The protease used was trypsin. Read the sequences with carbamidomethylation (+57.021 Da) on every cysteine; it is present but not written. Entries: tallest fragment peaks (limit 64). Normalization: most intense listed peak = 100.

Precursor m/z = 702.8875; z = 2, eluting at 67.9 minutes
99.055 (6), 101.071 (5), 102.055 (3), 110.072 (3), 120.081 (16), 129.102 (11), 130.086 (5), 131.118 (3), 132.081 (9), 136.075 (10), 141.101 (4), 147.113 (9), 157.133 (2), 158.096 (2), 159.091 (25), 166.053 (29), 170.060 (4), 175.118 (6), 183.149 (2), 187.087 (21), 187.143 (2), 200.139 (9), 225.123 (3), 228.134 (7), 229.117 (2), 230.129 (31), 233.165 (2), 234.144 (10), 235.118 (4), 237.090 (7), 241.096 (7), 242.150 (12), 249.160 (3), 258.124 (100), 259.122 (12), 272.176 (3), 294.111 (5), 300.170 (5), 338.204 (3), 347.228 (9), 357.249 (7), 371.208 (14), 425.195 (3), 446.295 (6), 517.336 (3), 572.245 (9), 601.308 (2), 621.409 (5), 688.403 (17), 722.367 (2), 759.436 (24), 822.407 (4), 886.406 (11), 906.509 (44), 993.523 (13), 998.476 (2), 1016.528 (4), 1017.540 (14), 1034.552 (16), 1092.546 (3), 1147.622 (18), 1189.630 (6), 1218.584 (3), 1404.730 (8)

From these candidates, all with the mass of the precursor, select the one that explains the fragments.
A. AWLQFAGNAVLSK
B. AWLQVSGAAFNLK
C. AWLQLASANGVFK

A, namely AWLQFAGNAVLSK.

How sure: 98%
Annotation: 147.113 y1, 234.144 y2, 347.228 y3, 446.295 y4, 517.336 y5, 688.403 y7, 759.436 y8, 906.509 y9, 1034.552 y10, 258.124 b2, 371.208 b3, 129.102 y1-H2O, 130.086 y1-NH3, 1017.540 y10-NH3, 230.129 a2, 242.150 internal-LQ, 272.176 internal-WL-CO, 300.170 internal-WL, 101.071 imm Q, 120.081 imm F, 159.091 imm W